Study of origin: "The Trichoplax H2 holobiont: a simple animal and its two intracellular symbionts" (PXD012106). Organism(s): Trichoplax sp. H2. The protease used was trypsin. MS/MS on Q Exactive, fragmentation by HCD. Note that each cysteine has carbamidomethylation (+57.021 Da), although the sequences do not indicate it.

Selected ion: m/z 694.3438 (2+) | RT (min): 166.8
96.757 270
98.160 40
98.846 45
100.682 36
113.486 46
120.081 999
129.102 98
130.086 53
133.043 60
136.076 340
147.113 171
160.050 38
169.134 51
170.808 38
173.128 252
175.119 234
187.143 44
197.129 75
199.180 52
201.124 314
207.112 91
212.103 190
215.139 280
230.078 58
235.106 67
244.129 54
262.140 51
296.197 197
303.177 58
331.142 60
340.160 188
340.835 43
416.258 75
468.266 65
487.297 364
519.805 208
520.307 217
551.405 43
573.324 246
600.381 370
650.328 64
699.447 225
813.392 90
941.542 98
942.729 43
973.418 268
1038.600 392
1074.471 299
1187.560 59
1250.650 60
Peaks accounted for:
  147.113 y1 +K
  262.140 y2 +D
  650.328 y6
  813.392 y7 +Y
  973.418 y8 +C
  1074.471 y9 +T
  1187.560 y10 +L
  201.124 b2 +LS
  129.102 y1-H2O
  130.086 y1-NH3
  244.129 y2-H2O
  296.197 b3-H2O
  173.128 a2
  133.043 imm C(cam)
  136.076 imm Y
Interpretation: LSLTCYTTSVDK, probability 0.99
PTMs: only the fixed ones | Chemical formula: C59H98N14O22S | Theoretical neutral mass: 1386.6701 Da | Precursor error: +2.1 ppm | Intensity explained: 30% | Bond coverage: 7 of 11
Looks chimeric with: FSNPNQVIALQR (2+), giving y1 175.119, b2 235.106, y2 303.177, y3 416.258, y4 487.297, y5 600.381, y6 699.447, y9 1038.600